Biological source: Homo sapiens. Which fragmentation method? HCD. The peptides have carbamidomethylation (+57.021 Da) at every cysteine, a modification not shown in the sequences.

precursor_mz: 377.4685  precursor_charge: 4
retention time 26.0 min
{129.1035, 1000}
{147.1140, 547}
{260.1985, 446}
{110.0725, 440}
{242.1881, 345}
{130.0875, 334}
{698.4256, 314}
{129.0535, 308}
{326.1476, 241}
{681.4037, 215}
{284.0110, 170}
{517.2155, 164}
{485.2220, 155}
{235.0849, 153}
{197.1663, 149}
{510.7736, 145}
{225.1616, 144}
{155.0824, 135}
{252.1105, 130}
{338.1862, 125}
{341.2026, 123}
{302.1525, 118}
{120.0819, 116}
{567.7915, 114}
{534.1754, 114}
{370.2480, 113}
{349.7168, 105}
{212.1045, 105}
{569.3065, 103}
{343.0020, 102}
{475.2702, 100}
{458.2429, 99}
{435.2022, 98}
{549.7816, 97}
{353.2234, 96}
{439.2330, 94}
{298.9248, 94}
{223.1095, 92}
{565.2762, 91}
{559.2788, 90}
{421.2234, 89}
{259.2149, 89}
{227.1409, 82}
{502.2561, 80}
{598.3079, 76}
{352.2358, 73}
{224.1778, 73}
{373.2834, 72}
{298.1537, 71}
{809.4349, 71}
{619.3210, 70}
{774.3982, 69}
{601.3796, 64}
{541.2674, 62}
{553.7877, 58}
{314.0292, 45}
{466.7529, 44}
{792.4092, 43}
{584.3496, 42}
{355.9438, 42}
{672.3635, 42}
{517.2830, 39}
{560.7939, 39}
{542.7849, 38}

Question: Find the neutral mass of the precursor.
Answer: The value is 1505.845 Da, the product of (m/z − 1.00728) and 4.

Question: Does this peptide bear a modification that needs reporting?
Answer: Negative.

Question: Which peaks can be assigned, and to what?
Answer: 147.1140 y(1), 260.1985 y(2), 373.2834 y(3), 601.3796 y(5), 698.4256 y(6), 349.7168 y(6)^2, 475.2702 y(8)^2, 569.3065 y(10)^2, 242.1881 b(2), 370.2480 b(3), 809.4349 b(7), 510.7736 b(9)^2, 567.7915 b(10)^2, 129.1035 y(1)-H2O, 130.0875 y(1)-NH3, 584.3496 y(5)-NH3, 681.4037 y(6)-NH3, 341.2026 y(6)-NH3^2, 466.7529 y(8)-NH3^2, 517.2830 y(9)-NH3^2, 560.7939 y(10)-NH3^2, 224.1778 b(2)-H2O, 225.1616 b(2)-NH3, 352.2358 b(3)-H2O, 353.2234 b(3)-NH3, 792.4092 b(7)-NH3, 502.2561 b(9)-NH3^2, 559.2788 b(10)-NH3^2, 212.1045 internal PN, 252.1105 internal NH, 326.1476 internal PNN, 439.2330 internal PNNL, 110.0725 imm(H)

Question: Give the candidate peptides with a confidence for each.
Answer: KLQSTNHPNNLLK
Confidence: firm, 99%